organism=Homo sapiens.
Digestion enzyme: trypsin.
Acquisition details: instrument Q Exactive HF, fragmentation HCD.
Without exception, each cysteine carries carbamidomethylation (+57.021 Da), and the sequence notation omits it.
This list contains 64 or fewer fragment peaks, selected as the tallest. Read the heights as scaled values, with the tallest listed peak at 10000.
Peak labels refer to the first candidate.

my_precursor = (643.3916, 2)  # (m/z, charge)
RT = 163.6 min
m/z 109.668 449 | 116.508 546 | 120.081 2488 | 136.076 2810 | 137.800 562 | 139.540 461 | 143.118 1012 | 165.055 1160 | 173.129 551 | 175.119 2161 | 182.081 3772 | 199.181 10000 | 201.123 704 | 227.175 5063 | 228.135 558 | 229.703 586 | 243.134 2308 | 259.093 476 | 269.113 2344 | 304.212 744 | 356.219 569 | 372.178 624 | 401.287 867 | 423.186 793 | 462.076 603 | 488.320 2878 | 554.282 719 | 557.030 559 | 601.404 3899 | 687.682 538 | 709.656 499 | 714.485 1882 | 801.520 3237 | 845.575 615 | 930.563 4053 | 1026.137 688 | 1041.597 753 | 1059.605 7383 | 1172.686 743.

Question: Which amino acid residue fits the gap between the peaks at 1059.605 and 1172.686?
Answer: A difference of 113.081 is observed; it matches leucine or isoleucine (L/I), residue mass 113.084.

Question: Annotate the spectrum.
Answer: 175.119 (y1 +R), 401.287 (y3 +LI), 488.320 (y4 +S), 601.404 (y5 +L), 714.485 (y6 +L), 801.520 (y7 +S), 930.563 (y8 +E), 1059.605 (y9 +E), 1172.686 (y10 +L), 227.175 (b2 +LL), 356.219 (b3 +E), 1041.597 (y9-H2O), 554.282 (b5-H2O), 199.181 (a2), 173.129 (int SL-CO), 201.123 (int SL), 243.134 (int LE), 259.093 (int EE), 372.178 (int LEE)

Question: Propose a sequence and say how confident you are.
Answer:
  LLEESLLSLIR [firm]

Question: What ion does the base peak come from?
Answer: m/z 199.181 is identified as a2, representing the first 2 residues (LL), charge 1+, minus CO.

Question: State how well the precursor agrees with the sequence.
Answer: Against the calculated m/z of 643.3899, the error is +2.6 ppm.

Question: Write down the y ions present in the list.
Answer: y1, y3, y4, y5, y6, y7, y8, y9 and y10.